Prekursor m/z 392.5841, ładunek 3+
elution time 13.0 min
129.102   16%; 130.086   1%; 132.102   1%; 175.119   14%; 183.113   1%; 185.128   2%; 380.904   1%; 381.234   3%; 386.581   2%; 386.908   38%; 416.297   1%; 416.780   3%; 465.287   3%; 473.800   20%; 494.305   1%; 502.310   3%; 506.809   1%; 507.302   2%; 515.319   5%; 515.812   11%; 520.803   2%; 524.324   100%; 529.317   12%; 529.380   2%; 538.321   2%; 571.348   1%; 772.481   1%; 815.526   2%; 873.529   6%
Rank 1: KTNFRLLKR
Probability: 99%
Modified residues: none
Formula: C53H94N18O12
Error: +0.5 ppm
Share of listed intensity explained: 80%
Cleavages seen: 7 of 8
Protein's organism: Homo sapiens
Observed mass: 1174.730 Da
Stretches of unproven order: F4-R5
What each peak is: [(524.32, "y8²⁺"), (386.91, "prec-NH3³⁺"), (473.80, "y7²⁺"), (175.12, "y1"), (515.81, "y8-NH3²⁺"), (873.53, "b7"), (515.32, "y8-H2O²⁺"), (465.29, "y7-NH3²⁺"), (416.78, "y6²⁺"), (386.58, "prec-H2O³⁺"), (529.38, "y4"), (815.53, "y6-NH3"), (416.30, "y3")]

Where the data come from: The sample under study is from Homo sapiens. The sample: strain: LP-1; material: cell line MHC class I immunopeptides; extract: 50% acetonitrile C18 elution. Digestion enzyme: none used. The mass spectrometer used was Q Exactive, with HCD as the fragmentation method.